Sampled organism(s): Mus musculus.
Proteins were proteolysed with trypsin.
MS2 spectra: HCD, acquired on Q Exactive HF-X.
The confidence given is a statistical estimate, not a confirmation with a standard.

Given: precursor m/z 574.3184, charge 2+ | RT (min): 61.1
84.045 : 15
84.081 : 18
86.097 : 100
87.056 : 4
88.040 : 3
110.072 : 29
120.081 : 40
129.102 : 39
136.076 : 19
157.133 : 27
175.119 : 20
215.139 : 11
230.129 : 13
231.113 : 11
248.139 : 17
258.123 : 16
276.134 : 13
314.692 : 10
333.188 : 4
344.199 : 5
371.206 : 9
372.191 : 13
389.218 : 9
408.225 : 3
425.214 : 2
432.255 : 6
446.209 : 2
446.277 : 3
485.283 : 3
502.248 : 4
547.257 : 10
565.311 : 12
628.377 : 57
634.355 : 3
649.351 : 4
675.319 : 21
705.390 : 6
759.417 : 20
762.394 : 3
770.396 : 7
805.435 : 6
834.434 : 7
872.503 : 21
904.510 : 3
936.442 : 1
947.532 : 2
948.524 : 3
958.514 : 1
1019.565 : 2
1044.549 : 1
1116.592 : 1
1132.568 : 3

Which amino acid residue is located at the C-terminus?
Arginine, i.e. R.

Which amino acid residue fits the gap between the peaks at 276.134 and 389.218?
Taking the difference yields 113.084, in agreement with leucine or isoleucine (L/I), residue mass 113.084.

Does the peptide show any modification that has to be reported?
No, nothing to report.

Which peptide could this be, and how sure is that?
1. QFIMPVVSAR, 0.99

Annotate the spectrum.
| m/z | ion |
|---|---|
| 86.10 | imm L/I |
| 628.38 | y6 |
| 120.08 | imm F |
| 872.50 | y8 |
| 759.42 | y7 |
| 175.12 | y1 |
| 248.14 | a2 |
| 258.12 | b2-H2O |
| 84.05 | imm Q-NH3 |
| 372.19 | b3-NH3 |
| 276.13 | b2 |
| 565.31 | parent-H2O^2 |
| 314.69 | y6^2 |
| 371.21 | b3-H2O |
| 389.22 | b3 |
| 432.26 | y4 |
| 502.25 | b4-H2O |
| 333.19 | y3 |
| 1019.57 | y9 |

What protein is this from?
Histone-lysine N-methyltransferase 2B (Kmt2b, O08550), residues 536 to 545.

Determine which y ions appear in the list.
y1, y3, y4, y6, y7, y8 and y9.

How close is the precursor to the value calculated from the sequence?
Computed m/z 574.3183, giving +0.3 ppm error.